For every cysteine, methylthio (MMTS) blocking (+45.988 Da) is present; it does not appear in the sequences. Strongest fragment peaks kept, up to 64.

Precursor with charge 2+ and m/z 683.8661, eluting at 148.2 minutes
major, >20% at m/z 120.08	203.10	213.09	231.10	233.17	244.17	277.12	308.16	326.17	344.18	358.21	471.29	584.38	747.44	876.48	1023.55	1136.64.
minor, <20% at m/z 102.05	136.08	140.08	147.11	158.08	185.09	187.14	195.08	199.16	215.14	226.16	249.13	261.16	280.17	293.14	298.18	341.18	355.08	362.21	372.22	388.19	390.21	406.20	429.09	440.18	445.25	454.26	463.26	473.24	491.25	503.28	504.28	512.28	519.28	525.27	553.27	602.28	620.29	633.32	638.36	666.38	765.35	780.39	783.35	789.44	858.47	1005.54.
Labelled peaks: {"y_1+": 147.11, "y_2+": 244.17, "y_3+": 358.21, "y_4+": 471.29, "y_5+": 584.38, "y_6+": 747.44, "y_7+": 876.48, "y_8+": 1023.55, "y_8++": 512.28, "y_9+": 1136.64, "b_2+": 231.10, "b_3+": 344.18, "b_4+": 491.25, "b_5+": 620.29, "b_6+": 783.35, "y_2-H2O+": 226.16, "y_3-NH3+": 341.18, "y_4-NH3+": 454.26, "y_7-H2O+": 858.47, "y_8-H2O+": 1005.54, "y_8-H2O++": 503.28, "b_2-H2O+": 213.09, "b_3-H2O+": 326.17, "b_4-H2O+": 473.24, "b_5-H2O+": 602.28, "b_6-H2O+": 765.35, "a_1+": 102.05, "a_2+": 203.10, "a_4+": 463.26, "internal TL": 215.14, "internal LF-CO": 233.17, "internal LF": 261.16, "internal TLF": 362.21, "internal EYL-H2O": 388.19, "internal EYL": 406.20, "internal FEY": 440.18, "internal YLLN": 504.28, "internal EYLL": 519.28, "internal LFEY": 553.27, "immonium F": 120.08, "immonium Y": 136.08}
Matches:
1. ETLFEYLLNPK - confident
Chemical formula: C65H99N13O19
Precursor error: -0.3 ppm
Backbone bonds with an ion: 9 of 10
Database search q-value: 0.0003
Protein: Cytochrome c domain-containing protein (HPBE_LOCUS26287, A0A183GUB8)
Position in protein: 76-86
Precursor neutral mass: 1365.718 Da
Residues the ladder does not order: E1-T2

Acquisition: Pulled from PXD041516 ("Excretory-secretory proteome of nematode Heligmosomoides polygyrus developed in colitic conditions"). In terms of species, the sample is from Heligmosomoides polygyrus bakeri. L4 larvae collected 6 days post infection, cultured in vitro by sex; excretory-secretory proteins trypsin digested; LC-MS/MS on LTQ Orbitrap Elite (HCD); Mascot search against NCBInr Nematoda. Recorded for this sample: material: excretory-secretory products; time: L4 stage (6 days post infection). Protease: trypsin. For these measurements the instrument was LTQ Orbitrap Elite.